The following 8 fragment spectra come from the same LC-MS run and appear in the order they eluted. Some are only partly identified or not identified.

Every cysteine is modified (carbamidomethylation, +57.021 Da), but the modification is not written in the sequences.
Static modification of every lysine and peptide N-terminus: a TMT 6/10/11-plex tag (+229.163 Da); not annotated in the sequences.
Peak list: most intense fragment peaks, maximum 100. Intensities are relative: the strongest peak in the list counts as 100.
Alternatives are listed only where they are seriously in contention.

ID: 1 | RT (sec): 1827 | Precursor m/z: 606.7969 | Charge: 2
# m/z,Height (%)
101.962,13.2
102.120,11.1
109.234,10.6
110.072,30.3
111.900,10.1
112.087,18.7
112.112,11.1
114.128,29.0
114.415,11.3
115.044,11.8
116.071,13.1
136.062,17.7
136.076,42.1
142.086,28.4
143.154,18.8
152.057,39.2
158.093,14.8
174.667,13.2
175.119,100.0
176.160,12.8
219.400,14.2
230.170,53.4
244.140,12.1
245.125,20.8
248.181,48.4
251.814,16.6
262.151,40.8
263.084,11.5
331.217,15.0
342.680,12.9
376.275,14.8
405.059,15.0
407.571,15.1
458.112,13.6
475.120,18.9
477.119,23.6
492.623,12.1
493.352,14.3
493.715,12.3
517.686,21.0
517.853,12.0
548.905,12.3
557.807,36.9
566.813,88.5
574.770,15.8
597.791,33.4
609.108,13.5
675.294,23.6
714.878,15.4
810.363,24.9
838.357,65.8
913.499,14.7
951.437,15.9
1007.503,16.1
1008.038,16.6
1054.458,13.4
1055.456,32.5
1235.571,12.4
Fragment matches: 175.119: y1 +R, 262.151: y2 +S, 331.217: b1 +T, 675.294: b3 +Y[Phospho]T, 838.357: b4 +Y, 951.437: b5 +I, 158.093: y1-NH3, 244.140: y2-H2O, 245.125: y2-NH3, 810.363: a4, 557.807: precursor-H3PO4++, 597.791: precursor-H2O++, 112.087: R-NH3 immonium, 136.076: Y immonium, 230.170: whole tag
Likeliest peptide: TY[Phospho]TYISR
Reliability: high, 95%

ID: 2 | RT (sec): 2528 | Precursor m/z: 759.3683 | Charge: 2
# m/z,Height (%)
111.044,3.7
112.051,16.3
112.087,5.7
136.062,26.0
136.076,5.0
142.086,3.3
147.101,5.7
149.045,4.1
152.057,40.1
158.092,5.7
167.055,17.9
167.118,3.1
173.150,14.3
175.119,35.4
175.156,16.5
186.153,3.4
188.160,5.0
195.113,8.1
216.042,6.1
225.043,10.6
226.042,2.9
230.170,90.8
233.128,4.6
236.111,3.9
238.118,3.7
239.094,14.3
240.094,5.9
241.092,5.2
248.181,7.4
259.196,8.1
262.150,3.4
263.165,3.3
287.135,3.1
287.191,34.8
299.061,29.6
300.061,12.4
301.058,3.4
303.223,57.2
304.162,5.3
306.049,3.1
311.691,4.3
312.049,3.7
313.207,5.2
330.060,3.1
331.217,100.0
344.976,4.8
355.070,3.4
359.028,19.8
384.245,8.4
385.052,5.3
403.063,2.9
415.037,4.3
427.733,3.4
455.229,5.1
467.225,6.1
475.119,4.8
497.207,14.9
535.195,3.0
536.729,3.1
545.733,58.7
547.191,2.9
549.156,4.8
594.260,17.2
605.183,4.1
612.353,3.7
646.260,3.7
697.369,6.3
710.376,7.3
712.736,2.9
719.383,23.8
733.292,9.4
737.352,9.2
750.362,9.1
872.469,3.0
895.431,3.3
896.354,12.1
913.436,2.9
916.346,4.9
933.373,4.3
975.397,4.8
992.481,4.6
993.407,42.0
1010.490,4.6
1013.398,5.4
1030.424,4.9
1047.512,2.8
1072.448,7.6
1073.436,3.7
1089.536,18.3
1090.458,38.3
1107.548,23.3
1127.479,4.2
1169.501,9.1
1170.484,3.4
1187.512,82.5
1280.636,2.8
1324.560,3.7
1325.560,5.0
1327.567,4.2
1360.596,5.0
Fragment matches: 175.119: y1 +R, 304.162: y2 +E, 547.191: y3 +Y[Phospho], 646.260: y4 +V, 733.292: y5 +S, 896.354: y6 +Y, 993.407: y7 +P, 497.207: y7++, 1090.458: y8 +P, 545.733: y8++, 1187.512: y9 +P, 594.260: y9++, 331.217: b1 +T, 872.469: b6, 158.092: y1-NH3, 287.135: y2-NH3, 975.397: y7-H2O, 1072.448: y8-H2O, 1073.436: y8-NH3, 536.729: y8-H2O++, 1169.501: y9-H2O, 1170.484: y9-NH3, 303.223: a1, 710.376: precursor-H3PO4++, 750.362: precursor-H2O++, 167.118: int. PP-CO, 195.113: int. PP, 455.229: int. PPPY, 112.087: R-NH3 immonium, 136.076: Y immonium, 216.042: Y(ph) immonium, 230.170: whole tag
Likeliest peptide: TPPPYSVY[Phospho]ER
Reliability: very high, 99%
Organism: Homo sapiens

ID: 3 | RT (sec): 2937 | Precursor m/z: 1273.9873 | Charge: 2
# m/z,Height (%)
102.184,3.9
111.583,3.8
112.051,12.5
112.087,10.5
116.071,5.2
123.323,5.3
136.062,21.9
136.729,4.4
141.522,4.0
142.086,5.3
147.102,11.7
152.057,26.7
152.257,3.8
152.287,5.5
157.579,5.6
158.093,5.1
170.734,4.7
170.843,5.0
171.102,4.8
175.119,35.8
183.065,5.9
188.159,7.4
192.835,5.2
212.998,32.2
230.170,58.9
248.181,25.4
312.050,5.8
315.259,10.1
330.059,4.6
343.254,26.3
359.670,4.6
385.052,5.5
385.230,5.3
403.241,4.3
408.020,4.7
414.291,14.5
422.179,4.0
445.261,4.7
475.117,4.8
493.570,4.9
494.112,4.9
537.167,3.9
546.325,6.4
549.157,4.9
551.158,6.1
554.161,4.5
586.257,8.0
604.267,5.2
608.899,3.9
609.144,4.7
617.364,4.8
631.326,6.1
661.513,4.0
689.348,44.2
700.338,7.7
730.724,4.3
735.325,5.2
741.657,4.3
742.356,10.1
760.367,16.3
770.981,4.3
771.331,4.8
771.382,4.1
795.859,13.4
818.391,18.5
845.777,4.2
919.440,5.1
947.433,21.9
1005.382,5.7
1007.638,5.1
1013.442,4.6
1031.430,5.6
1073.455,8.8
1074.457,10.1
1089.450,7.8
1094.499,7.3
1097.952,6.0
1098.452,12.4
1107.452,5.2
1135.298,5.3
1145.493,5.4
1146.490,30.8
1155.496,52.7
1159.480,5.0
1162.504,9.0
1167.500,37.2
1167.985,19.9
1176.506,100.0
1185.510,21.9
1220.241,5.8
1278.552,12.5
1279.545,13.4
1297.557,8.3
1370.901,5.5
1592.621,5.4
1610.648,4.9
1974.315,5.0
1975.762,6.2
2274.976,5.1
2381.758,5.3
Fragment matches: 175.119: y1 +R, 445.261: y4 +GGR, 631.326: y6 +GE, 760.367: y7 +E, 343.254: b1 +I, 414.291: b2 +A, 689.348: b4 +CD, 818.391: b5 +E, 947.433: b6 +E, 1094.499: b7 +F, 158.093: y1-NH3, 742.356: y7-H2O, 1073.455: y10-H3PO4, 1278.552: b9-H3PO4, 315.259: a1, 546.325: a3, 919.440: a6, 112.087: R-NH3 immonium, 230.170: whole tag, 1074.457: y10-H3PO4 isotope, 1279.545: b9-H3PO4 isotope
Likeliest peptide: IACDEEFS[Phospho]DS[Phospho]EDEGEGGRR
Reliability: very high, 99%
Organism: Homo sapiens

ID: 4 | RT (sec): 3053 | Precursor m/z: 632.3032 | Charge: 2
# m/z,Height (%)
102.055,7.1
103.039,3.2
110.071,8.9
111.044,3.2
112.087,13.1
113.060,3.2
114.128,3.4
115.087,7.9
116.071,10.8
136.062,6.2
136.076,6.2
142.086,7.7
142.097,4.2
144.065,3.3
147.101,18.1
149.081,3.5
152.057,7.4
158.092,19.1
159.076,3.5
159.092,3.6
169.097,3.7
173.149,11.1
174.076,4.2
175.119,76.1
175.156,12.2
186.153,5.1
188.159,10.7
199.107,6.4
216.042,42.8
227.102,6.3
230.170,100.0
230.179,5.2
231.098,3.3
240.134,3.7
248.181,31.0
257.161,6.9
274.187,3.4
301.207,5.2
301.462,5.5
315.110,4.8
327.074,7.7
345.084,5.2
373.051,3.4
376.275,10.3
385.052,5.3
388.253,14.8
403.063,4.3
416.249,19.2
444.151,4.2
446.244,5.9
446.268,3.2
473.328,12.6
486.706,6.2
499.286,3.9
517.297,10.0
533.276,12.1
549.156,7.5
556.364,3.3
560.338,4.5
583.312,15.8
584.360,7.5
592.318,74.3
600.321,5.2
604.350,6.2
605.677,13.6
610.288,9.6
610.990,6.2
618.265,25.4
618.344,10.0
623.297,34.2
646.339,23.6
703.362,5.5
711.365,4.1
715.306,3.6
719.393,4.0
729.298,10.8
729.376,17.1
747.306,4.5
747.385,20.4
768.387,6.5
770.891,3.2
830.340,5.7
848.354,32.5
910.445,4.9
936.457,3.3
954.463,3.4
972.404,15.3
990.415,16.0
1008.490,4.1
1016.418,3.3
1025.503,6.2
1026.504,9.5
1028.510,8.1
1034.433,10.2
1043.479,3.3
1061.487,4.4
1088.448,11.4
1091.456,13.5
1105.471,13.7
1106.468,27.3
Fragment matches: 175.119: y1 +R, 274.187: y2 +V, 618.265: y4 +TY[Phospho], 747.306: y5 +E, 848.354: y6 +T, 416.249: b1 +W, 517.297: b2 +T, 646.339: b3 +E, 747.385: b4 +T, 990.415: b5 +Y[Phospho], 158.092: y1-NH3, 257.161: y2-NH3, 729.298: y5-H2O, 830.340: y6-H2O, 499.286: b2-H2O, 729.376: b4-H2O, 972.404: b5-H2O, 388.253: a1, 618.344: a3, 719.393: a4, 583.312: precursor-H3PO4++, 623.297: precursor-H2O++, 444.151: int. TY[Phospho]V, 102.055: E immonium, 112.087: R-NH3 immonium, 136.076: Y immonium, 159.092: W immonium, 216.042: Y(ph) immonium, 230.170: whole tag
Likeliest peptide: WTETY[Phospho]VR
Reliability: very high, 99%
Organism: Homo sapiens

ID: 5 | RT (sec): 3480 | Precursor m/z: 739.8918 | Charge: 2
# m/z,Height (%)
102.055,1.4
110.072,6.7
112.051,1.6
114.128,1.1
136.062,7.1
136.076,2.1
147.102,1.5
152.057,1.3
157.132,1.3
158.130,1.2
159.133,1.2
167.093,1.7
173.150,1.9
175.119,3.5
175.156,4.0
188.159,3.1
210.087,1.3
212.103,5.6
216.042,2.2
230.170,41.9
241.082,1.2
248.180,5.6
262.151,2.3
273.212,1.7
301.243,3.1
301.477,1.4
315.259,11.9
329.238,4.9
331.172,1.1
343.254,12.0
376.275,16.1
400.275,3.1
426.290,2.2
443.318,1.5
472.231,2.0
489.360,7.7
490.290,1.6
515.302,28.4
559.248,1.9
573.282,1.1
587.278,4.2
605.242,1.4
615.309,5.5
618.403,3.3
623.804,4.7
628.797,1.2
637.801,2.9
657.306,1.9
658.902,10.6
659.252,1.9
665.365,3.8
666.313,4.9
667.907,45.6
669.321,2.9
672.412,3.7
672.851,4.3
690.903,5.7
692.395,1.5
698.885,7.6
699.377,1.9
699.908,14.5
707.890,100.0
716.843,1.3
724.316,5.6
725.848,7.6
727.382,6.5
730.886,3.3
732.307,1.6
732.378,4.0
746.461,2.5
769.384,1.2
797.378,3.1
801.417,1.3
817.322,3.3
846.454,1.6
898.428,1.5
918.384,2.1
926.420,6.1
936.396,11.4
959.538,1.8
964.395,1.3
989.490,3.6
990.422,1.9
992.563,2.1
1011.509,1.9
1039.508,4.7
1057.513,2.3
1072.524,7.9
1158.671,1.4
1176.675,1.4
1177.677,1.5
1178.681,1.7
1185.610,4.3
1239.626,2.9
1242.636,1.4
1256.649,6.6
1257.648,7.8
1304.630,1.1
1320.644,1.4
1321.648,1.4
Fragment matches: 376.275: y1 +K, 489.360: y2 +L, 618.403: y3 +E, 746.461: y4 +Q, 989.490: y5 +Y[Phospho], 343.254: b1 +L, 490.290: b2 +M[Oxidation], 990.422: b5 +Y[Phospho]QE, 1072.524: y6-CH4SO, 426.290: b2-CH4SO, 669.321: b3-CH4SO, 797.378: b4-CH4SO, 926.420: b5-CH4SO, 1039.508: b6-CH4SO, 315.259: a1, 690.903: precursor-H3PO4++, 707.890: precursor-CH4SO++, 730.886: precursor-H2O++, 102.055: E immonium, 136.076: Y immonium, 216.042: Y(ph) immonium, 230.170: whole tag
Likeliest peptide: LM[Oxidation]Y[Phospho]QELK
Reliability: high, 90%
Organism: Homo sapiens

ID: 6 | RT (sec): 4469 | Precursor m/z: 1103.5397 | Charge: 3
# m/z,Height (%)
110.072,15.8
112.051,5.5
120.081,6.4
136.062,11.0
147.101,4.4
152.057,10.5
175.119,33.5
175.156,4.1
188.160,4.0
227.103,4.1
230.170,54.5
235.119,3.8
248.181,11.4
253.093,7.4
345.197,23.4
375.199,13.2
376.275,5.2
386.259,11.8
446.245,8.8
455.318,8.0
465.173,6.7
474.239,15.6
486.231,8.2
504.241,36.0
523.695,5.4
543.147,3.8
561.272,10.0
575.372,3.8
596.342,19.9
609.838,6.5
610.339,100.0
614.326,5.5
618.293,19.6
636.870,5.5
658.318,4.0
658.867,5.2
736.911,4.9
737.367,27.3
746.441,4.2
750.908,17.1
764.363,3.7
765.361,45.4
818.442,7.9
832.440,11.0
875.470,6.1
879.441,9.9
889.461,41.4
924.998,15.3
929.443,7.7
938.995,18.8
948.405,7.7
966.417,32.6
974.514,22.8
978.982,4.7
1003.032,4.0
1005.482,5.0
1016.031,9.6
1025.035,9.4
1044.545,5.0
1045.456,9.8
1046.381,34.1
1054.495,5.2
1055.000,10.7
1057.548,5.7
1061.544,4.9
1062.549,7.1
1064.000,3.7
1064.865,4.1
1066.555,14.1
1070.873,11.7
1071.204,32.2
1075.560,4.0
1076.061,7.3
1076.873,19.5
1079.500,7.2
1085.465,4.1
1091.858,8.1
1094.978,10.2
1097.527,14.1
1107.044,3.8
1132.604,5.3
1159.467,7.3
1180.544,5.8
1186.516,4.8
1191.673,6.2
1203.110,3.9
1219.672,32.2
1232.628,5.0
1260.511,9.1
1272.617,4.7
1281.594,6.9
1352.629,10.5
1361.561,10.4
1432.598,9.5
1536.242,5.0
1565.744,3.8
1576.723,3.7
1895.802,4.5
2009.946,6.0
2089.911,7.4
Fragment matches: 175.119: y1 +R, 375.199: y3 +AE, 504.241: y4 +E, 1046.381: y8, 523.695: y8++, 1159.467: y9 +L, 1260.511: y10 +T, 1361.561: y11 +T, 1432.598: y12 +A, 1895.802: y16, 948.405: y16++, 2089.911: y18 +PP, 1045.456: y18++, 1272.617: y20++ +PK, 345.197: b1 +D, 474.239: b2 +E, 561.272: b3 +S, 618.293: b4 +G, 765.361: b5 +F, 1219.672: b7 +PK, 610.339: b7++, 658.867: b8++ +P, 750.908: b10++ +PS, 832.440: b11++ +Y, 889.461: b12++ +N, 938.995: b13++ +V, 974.514: b14++ +A, 1025.035: b15++ +T, 1075.560: b16++ +T, 486.231: y4-H2O, 1016.031: b15-H2O++, 1066.555: b16-H2O++, 446.245: a2, 737.367: a5, 1191.673: a7, 1070.873: precursor-H3PO4+++, 1097.527: precursor-H2O+++, 455.318: int. PK, 543.147: int. PSY[Phospho]D, 658.318: int. PPSYNV, 120.081: F immonium, 230.170: whole tag, 1071.204: precursor-H3PO4+++ isotope, 1076.061: b16++ isotope
Likeliest peptide: DESGFPKPPSYNVATTLPSY[Phospho]DEAER
Reliability: high, 90%
Organism: Homo sapiens

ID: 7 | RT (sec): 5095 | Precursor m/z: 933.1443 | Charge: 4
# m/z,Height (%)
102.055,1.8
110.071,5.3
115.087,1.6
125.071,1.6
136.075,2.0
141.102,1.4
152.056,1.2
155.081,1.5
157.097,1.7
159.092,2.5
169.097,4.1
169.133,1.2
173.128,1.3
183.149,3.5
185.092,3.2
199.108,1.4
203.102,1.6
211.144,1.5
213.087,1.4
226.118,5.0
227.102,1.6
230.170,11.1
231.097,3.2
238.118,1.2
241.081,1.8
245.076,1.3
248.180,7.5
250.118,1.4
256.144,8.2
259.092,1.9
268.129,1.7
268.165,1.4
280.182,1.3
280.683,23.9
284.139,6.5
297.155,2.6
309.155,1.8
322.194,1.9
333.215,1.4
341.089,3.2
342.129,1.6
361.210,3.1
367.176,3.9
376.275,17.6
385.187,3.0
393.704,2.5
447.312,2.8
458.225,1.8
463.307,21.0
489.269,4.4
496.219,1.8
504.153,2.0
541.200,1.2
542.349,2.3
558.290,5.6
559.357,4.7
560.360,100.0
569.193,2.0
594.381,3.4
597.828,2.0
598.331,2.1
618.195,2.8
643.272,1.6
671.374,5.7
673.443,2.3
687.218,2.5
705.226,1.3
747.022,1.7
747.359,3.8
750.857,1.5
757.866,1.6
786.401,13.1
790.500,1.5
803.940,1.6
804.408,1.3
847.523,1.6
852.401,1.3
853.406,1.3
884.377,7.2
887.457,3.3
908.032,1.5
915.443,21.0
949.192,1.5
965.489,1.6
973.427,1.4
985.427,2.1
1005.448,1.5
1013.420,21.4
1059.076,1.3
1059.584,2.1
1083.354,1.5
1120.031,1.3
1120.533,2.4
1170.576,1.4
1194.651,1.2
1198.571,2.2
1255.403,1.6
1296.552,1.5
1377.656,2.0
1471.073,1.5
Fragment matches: 376.275: y1 +K, 463.307: y2 +S, 560.360: y3 +P, 280.683: y3++, 673.443: y4 +I, 1377.656: y9, 757.866: y10++ +H, 973.427: y15++, 361.210: b1 +M, 489.269: b2 +Q, 884.377: b5 +S[Phospho]LD, 1013.420: b6 +E, 1296.552: b8 +PW, 542.349: y3-H2O, 558.290: b3-H3PO4, 671.374: b4-H3PO4, 786.401: b5-H3PO4, 915.443: b6-H3PO4, 1198.571: b8-H3PO4, 333.215: a1, 985.427: a6, 157.097: int. PS-CO, 183.149: int. IP-CO, 185.092: int. PS, 199.108: int. EP-CO, 203.102: int. TE-CO, 211.144: int. IP, 213.087: int. TE-H2O, 227.102: int. EP, 231.097: int. TE, 241.081: int. EE-H2O, 245.076: int. DE, 256.144: int. PW-CO, 259.092: int. EE, 284.139: int. PW, 342.129: int. DEP, 367.176: int. PWT-H2O, 385.187: int. PWT, 504.153: int. PYY[Phospho], 618.195: int. PYY[Phospho]N, 643.272: int. PWTEE, 705.226: int. PYY[Phospho]NS, 102.055: E immonium, 110.071: H immonium, 136.075: Y immonium, 159.092: W immonium, 230.170: whole tag
Likeliest peptide: MQS[Phospho]LDEPWTEEEGDGSDHPYY[Phospho]NSIPSK
Reliability: low, 55%
Not ruled out: MQS[Phospho]LDEPWTEEEGDGSDHPY[Phospho]YNSIPSK, very low, 35%
Organism: Homo sapiens

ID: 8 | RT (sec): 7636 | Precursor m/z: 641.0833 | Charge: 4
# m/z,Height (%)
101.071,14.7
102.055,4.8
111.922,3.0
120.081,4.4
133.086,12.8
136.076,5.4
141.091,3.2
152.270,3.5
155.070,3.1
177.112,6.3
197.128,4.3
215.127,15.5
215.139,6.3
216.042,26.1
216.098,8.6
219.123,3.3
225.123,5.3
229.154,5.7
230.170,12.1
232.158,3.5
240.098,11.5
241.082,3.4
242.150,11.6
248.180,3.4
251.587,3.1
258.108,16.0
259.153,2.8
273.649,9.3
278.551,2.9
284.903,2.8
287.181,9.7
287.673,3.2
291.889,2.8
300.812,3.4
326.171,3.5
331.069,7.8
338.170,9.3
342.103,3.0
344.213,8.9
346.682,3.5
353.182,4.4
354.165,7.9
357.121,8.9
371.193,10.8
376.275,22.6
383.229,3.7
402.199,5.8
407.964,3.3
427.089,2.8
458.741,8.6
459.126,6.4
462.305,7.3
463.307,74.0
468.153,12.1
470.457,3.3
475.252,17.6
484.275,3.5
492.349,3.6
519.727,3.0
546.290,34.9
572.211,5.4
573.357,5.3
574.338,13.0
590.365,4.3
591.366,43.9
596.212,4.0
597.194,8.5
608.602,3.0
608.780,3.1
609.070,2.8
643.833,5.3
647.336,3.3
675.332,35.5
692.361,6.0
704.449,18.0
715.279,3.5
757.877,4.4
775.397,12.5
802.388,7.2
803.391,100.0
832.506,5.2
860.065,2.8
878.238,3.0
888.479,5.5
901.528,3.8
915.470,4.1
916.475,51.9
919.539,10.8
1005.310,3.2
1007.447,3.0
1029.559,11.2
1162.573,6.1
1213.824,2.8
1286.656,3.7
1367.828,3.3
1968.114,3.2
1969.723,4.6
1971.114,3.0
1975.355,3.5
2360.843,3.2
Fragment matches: 376.275: y1 +K, 463.307: y2 +S, 232.158: y2++, 591.366: y3 +Q, 704.449: y4 +I, 832.506: y5 +Q, 919.539: y6 +S, 1162.573: y7 +Y[Phospho], 344.213: b1 +N, 475.252: b2 +M, 546.290: b3 +A, 675.332: b4 +E, 803.391: b5 +Q, 916.475: b6 +I, 1029.559: b7 +I, 1286.656: b9 +QE, 573.357: y3-H2O, 574.338: y3-NH3, 287.181: y3-H2O++, 287.673: y3-NH3++, 901.528: y6-H2O, 757.877: y10-H2O++, 647.336: a4, 775.397: a5, 888.479: a6, 216.098: int. SQ, 240.098: int. EQ-H2O, 242.150: int. QI, 258.108: int. EQ, 331.069: int. Y[Phospho]S, 353.182: int. EQI-H2O, 357.121: int. IY[Phospho], 371.193: int. EQI, 459.126: int. Y[Phospho]SQ, 484.275: int. EQII, 572.211: int. IY[Phospho]SQ, 101.071: Q immonium, 102.055: E immonium, 136.076: Y immonium, 216.042: Y(ph) immonium, 230.170: whole tag
Likeliest peptide: NMAEQIIQEIY[Phospho]SQIQSK
Reliability: very high, 98%
Organism: Homo sapiens

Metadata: Sampled organism(s): Homo sapiens. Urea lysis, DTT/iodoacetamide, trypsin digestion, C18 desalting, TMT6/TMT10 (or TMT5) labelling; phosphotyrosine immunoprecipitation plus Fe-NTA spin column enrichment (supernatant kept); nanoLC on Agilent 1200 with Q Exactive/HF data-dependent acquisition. Sample conditions: strain: patient-derived xenograft line GBM84; material: glioblastoma xenograft tumour tissue; health: glioblastoma; method: TMT6plex labelling. Enzymatic digestion was performed using trypsin. The technique used to fragment the peptides was HCD.